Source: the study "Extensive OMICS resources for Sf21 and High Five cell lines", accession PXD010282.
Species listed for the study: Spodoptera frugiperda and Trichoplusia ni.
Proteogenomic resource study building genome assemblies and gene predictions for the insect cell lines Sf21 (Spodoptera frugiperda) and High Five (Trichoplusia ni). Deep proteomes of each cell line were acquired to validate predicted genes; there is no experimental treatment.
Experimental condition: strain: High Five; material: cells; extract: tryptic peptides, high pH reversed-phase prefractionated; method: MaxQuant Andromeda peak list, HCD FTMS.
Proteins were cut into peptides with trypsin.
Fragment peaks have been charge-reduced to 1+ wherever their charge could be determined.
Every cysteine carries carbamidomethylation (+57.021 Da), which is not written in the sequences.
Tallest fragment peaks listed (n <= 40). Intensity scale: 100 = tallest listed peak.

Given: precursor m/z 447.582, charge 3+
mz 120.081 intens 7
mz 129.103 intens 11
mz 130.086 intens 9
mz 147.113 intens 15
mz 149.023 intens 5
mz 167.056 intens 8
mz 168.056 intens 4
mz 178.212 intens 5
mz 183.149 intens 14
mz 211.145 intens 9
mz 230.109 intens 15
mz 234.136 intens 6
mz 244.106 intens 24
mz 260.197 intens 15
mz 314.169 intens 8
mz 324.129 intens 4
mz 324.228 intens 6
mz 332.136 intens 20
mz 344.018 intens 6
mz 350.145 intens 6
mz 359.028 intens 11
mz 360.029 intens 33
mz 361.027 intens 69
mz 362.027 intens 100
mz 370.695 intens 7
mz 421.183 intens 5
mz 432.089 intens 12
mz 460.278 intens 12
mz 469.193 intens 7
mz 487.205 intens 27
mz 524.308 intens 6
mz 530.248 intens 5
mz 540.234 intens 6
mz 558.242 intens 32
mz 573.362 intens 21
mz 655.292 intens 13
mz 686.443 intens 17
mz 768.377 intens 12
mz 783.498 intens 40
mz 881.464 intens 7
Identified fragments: y1-H2O 129.103 | y1-NH3 130.086 | y1 147.113 | int(PL-CO) 183.149 | int(PL) 211.145 | b4++ 244.106 | y2 260.197 | int(LAE) 314.169 | int(DHA) 324.129 | int(PLL) 324.228 | b3-H2O 332.136 | b3 350.145 | int(PDHA) 421.183 | y4 460.278 | b4-H2O 469.193 | b4 487.205 | int(PLLAE) 524.308 | a5 530.248 | b5-H2O 540.234 | b5 558.242 | y5 573.362 | b6 655.292 | y6 686.443 | b7 768.377 | y7 783.498 | b8 881.464
Sequences that fit:
- HPDHAPLLAELK (confident)
Modified residues: none
Molecular formula: C61H97N17O17
Intensity explained: 55%
Neutral mass: 1339.724 Da
Order not shown by the fragments: H1-D3, A9-E10